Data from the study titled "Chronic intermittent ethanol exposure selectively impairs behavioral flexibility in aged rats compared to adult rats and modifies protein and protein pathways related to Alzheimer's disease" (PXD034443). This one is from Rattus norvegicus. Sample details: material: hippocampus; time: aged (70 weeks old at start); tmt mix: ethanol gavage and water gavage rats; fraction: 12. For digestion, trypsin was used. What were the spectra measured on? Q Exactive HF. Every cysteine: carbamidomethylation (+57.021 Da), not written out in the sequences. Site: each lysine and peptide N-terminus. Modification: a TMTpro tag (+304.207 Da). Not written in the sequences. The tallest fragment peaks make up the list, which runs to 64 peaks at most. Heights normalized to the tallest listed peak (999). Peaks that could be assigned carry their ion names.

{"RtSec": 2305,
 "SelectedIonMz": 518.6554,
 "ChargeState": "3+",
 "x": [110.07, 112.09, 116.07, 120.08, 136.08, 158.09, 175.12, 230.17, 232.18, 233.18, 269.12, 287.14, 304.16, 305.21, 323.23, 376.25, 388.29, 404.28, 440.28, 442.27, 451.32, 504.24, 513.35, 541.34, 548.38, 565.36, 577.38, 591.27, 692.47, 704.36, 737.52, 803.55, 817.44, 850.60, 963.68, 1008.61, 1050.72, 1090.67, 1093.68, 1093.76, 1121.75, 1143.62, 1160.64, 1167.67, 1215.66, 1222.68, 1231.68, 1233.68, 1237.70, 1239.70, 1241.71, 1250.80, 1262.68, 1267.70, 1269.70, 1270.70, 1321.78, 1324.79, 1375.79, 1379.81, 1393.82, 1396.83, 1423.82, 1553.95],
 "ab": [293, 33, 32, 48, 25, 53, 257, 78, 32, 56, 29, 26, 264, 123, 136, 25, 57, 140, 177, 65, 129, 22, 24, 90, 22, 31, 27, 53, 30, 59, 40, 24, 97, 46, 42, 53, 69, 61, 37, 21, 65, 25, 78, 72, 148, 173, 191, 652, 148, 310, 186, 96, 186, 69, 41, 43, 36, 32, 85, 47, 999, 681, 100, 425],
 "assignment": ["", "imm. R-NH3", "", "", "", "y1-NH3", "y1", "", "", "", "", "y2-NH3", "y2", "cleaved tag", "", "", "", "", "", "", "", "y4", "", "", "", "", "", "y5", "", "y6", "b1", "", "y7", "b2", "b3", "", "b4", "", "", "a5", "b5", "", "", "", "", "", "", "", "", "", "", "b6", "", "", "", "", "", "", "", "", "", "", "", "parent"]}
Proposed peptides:
1) KLLSAEER | 99%
Formula: C56[13C]14H122N14[15N]4O20; Precursor mass error: +0.6 ppm